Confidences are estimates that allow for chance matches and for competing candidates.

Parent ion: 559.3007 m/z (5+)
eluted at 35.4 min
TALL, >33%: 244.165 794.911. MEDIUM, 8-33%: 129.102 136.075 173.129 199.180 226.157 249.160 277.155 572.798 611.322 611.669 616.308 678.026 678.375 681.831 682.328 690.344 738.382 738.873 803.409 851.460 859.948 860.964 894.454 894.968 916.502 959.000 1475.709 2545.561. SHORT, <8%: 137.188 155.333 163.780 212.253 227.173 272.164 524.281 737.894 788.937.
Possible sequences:
1. YILDQGASLILMSHLGRPKNEPDPK: 90%
Modified residues: none | Theoretical neutral mass: 2791.4691 Da | Bond coverage: 8 of 24 | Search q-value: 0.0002 | Precursor neutral mass: 2791.467 Da | Residues whose order the peaks leave open: Y1-I2, L3-G6, S8-L9, S13-D23, P24-K25
What each peak is: {"244.165": "y2", "794.911": "y14-NH3 2+", "249.160": "a2", "136.075": "imm Y", "803.409": "y14 2+", "859.948": "y15 2+", "277.155": "b2", "690.344": "b6", "199.180": "int IL-CO", "611.322": "y16 3+", "678.026": "y18 3+", "916.502": "y16 2+", "616.308": "b5-NH3", "129.102": "y1-H2O", "737.894": "y13 2+", "227.173": "int IL"}

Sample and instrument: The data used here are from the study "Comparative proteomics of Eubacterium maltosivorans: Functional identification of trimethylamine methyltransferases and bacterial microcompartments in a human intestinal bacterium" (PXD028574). Sample species: Eubacterium maltosivorans. Eubacterium maltosivorans, a human gut bacterium, was grown on different quaternary amines (carnitine, choline, betaine) and a further condition to identify proteins such as trimethylamine methyltransferases and bacterial microcompartment proteins involved in their degradation. Each condition was done in two biological replicates and analysed by shotgun proteomics. Experimental condition: material: cells; medium: basal medium with 2.5 g/L peptone and 2.5 g/L yeast extract; time: late exponential phase. The digest was prepared with trypsin. Instrument: Orbitrap Exploris 480, HCD.